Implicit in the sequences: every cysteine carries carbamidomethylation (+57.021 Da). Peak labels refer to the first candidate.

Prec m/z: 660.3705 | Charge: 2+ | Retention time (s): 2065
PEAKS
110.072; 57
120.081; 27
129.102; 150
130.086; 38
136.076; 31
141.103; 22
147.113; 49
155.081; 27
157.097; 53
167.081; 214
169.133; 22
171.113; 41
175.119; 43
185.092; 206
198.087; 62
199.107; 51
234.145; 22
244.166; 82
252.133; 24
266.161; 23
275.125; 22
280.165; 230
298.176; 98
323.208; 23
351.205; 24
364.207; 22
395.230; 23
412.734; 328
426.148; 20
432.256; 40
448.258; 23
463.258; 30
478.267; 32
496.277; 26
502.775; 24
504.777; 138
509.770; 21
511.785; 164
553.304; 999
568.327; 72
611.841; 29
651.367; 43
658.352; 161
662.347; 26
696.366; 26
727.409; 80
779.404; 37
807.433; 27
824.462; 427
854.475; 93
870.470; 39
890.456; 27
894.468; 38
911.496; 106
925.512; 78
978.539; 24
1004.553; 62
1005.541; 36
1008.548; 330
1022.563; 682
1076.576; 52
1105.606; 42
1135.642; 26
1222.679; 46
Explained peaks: y(1) +K 147.113 | y(2) +P 244.166 | y(6) 727.409 | y(6)^2 364.207 | y(7) +P 824.462 | y(7)^2 412.734 | y(8) +T 925.512 | y(8)^2 463.258 | y(9) +P 1022.563 | y(9)^2 511.785 | y(10) +L 1135.642 | y(10)^2 568.327 | y(11) +S 1222.679 | y(11)^2 611.841 | b(2) +PS 185.092 | b(3) +L 298.176 | b(4) +P 395.230 | b(5) +T 496.277 | b(10) 1076.576 | y(1)-H2O 129.102 | y(1)-NH3 130.086 | y(7)-NH3 807.433 | y(9)-H2O 1004.553 | y(9)-NH3 1005.541 | y(9)-H2O^2 502.775 | b(2)-H2O 167.081 | b(3)-H2O 280.165 | b(5)-H2O 478.267 | a(2) 157.097 | precursor-H2O^2 651.367 | int(PT-CO) 171.113 | int(PT) 199.107
Best candidate: PSLPTPPTREPK (confidence 0.99)
Modified residues: none
Error: +1.5 ppm
Explained intensity: 57%
From protein: Microtubule-associated protein tau (MAPT, P10636)
Position in protein: 530-541
Species: Homo sapiens
Precursor neutral mass: 1318.726 Da

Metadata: The sample analysed here came from Homo sapiens. Peptide fragmentation: HCD.